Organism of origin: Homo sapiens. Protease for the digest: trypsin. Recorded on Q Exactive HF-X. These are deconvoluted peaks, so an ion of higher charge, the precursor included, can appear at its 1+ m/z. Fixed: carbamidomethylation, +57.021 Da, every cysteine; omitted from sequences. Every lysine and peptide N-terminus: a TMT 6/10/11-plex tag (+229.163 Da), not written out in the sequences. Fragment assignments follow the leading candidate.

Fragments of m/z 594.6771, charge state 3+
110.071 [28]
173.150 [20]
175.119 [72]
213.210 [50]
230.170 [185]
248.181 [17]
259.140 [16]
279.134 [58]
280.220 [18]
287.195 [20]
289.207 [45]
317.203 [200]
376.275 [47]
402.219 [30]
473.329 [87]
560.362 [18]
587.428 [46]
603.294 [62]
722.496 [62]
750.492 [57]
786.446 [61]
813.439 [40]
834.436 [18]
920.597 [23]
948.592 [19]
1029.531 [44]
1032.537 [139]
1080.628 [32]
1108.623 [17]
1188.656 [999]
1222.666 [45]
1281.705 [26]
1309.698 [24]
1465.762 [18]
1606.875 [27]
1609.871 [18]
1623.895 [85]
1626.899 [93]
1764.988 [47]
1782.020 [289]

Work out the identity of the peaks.
y(1): 376.275
y(2): 473.329
y(3): 560.362
y(5): 834.436
y(7): 1032.537
b(1): 587.428
b(2): 750.492
b(4): 948.592
b(5): 1108.623
b(6): 1222.666
b(7): 1309.698
a(2): 722.496
a(4): 920.597
a(5): 1080.628
a(7): 1281.705
p: 1782.020
cleaved tag: 230.170

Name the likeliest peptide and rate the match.
KYPTCNSPK
Match confidence: 0.99
Alternatives: -

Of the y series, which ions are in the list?
y1, y2, y3, y5 and y7.

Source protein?
Receptor-type tyrosine-protein phosphatase zeta (PTPRZ1, P23471), residues 52 to 60.